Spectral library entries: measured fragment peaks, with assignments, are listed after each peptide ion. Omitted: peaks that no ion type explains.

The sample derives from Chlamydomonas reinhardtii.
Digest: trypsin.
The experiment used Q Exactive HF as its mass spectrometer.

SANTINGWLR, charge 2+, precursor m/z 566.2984
<pre>
131.081 0.04 <a2>
158.092 0.03 <y1-NH3>
159.076 0.05 <b2>
175.119 0.23 <y1>
288.203 0.04 <y2>
356.156 0.61 <b4-H2O>
374.163 0.07 <b4>
531.300 0.21 <y4>
645.346 1.00 <y5>
758.430 0.73 <y6>
859.477 0.47 <y7>
973.525 0.46 <y8>
</pre>
Match confidence: 0.99